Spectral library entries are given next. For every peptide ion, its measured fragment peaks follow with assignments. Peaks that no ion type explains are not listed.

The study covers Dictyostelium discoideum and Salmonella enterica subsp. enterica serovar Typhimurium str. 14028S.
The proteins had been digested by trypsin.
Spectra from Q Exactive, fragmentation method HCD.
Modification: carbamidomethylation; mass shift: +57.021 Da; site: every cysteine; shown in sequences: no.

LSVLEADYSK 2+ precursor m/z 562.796
102.055 : 5.7 [immonium E]
129.102 : 38.0 [y1-H2O+]
130.086 : 55.0 [y1-NH3+]
136.075 : 100.0 [immonium Y]
147.112 : 32.4 [y1+]
173.128 : 29.4 [a2+]
183.113 : 11.3 [b2-H2O+]
201.123 : 28.6 [b2+]
234.143 : 11.5 [y2+]
282.181 : 19.3 [b3-H2O+]
379.198 : 10.1 [y3-H2O+]
397.206 : 16.7 [y3+]
512.229 : 4.0 [y4+]
583.268 : 18.5 [y5+]
712.312 : 31.5 [y6+]
825.393 : 36.6 [y7+]
924.460 : 17.3 [y8+]
1011.487 : 15.4 [y9+]
1012.483 : 15.4 [y9+ isotope]
Estimated probability: 0.99

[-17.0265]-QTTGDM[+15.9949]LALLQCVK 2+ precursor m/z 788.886
129.102 : 25.6 [y1-H2O+]
130.086 : 14.1 [y1-NH3+]
147.112 : 26.4 [y1+]
332.163 : 13.1 [int M[+15.9949]LA]
406.211 : 50.8 [y3+]
486.180 : 51.6 [b5+]
517.243 : 15.0 [y4-NH3+]
615.203 : 20.2 [b6-H2O+]
633.217 : 65.3 [b6+]
647.344 : 24.2 [y5+]
760.430 : 67.2 [y6+]
817.333 : 21.4 [b8+]
831.479 : 100.0 [y7+]
944.546 : 14.2 [y8+]
Estimated probability: 0.99